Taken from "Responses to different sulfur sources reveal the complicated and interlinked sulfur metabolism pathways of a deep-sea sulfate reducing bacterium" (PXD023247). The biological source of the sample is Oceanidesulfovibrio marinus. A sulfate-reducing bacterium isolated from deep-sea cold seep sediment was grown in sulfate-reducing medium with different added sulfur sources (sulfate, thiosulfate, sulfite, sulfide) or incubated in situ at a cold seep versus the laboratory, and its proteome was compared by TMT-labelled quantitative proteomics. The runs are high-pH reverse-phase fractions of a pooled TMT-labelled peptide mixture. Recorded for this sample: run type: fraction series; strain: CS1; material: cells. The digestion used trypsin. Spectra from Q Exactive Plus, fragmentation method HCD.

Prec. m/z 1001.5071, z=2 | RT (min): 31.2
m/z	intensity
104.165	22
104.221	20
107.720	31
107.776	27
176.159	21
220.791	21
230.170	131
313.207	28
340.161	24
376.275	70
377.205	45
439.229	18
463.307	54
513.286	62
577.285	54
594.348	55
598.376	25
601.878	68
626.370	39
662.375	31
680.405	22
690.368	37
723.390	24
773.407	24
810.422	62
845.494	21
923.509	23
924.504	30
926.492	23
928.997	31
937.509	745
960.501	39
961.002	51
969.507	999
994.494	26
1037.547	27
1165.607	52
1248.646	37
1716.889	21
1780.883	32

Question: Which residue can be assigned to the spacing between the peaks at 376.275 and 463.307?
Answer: A residue mass of 87.032, that of serine (S), matches the observed gap of 87.032.

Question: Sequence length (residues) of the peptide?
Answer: Residues: 14.

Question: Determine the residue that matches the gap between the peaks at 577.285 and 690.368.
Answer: The separation is 113.083, consistent with leucine or isoleucine (L/I) at residue mass 113.084.

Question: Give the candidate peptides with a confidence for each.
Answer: [+229.1629]-M[+15.9949]AEIM[+15.9949]GANISEMSK[+229.1629]
Assignment confidence: 99%

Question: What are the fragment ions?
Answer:
ion	m/z
y1	376.28
y2	463.31
y3	594.35
y4	723.39
y5	810.42
y6	923.51
y7	1037.55
y9	1165.61
b1	377.21
b3	577.29
b4	690.37
y10-CH4SO	1248.65
b3-CH4SO	513.29
b4-CH4SO	626.37
b5-CH4SO	773.41
a4	662.38
prec-CH4SO 2+	969.51
intact tag	230.17

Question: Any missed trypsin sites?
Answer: No missed cleavages.